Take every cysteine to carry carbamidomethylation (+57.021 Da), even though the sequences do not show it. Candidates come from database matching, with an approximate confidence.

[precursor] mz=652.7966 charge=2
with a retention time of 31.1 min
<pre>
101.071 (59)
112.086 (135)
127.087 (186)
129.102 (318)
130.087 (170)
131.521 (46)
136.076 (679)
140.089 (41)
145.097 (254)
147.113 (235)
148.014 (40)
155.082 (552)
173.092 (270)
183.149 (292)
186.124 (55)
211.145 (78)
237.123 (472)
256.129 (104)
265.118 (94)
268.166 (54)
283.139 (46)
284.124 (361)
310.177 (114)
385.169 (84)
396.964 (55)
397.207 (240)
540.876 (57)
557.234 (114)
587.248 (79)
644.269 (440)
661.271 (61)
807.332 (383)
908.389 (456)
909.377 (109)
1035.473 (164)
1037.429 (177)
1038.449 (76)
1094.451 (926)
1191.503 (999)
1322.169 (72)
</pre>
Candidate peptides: {"LPGETYSCSYK": "almost certain"}
Mods: only the fixed ones
Theoretical neutral mass: 1303.5755 Da
Cleavages seen: 10 of 10
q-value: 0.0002
Peak annotations: 1191.503 = y10 | 1094.451 = y9 | 136.076 = Imm-Y | 155.082 = internal PG | 237.123 = internal TY-CO | 908.389 = b8 | 644.269 = y5 | 807.332 = y6 | 284.124 = internal PGE | 129.102 = y1-H2O | 183.149 = a2 | 397.207 = b4 | 147.113 = y1 | 127.087 = internal PG-CO | 1037.429 = y8 | 130.087 = y1-NH3 | 557.234 = y4 | 310.177 = y2 | 265.118 = internal TY | 587.248 = y10-H2O²⁺ | 211.145 = b2 | 268.166 = b3

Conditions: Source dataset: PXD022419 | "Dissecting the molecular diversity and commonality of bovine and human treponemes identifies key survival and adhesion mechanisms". Experimental condition: organism: Treponema pedis; material: cell pellet. The peptides come from proteins digested with trypsin. The measurements were made on Q Exactive.